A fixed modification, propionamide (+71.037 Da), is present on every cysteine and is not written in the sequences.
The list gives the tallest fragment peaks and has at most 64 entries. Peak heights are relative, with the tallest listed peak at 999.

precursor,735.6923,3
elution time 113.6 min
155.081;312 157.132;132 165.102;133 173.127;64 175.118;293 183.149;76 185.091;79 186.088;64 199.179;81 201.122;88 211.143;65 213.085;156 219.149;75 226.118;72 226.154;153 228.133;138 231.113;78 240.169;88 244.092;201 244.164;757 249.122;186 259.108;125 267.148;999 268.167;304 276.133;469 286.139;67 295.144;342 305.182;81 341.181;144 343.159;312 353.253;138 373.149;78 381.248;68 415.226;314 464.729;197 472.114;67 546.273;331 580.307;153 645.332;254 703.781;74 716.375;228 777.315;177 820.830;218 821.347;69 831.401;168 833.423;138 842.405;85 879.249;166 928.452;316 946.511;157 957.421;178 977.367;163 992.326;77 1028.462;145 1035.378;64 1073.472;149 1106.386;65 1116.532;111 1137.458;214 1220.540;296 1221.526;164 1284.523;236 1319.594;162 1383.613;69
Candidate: GPLLVQDVVFTDEM(ox)AHFDR (confidence 40%)
Fragment assignments:
ion	m/z
b_2	155.081
y_1	175.118
a_3	240.169
b_3	268.167
a_4	353.253
b_4	381.248
y_9	1137.458
y_10	1284.523
y_11-CH4SO	1319.594

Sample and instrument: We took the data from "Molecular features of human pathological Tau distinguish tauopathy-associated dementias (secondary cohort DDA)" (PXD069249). Taxonomy: Homo sapiens. Sample details: material: brain tissue, Brodmann area 39; extract: sarkosyl-insoluble fraction; clinical group: corticobasal degeneration. The digest was prepared with trypsin. Acquired on Q Exactive HF with HCD.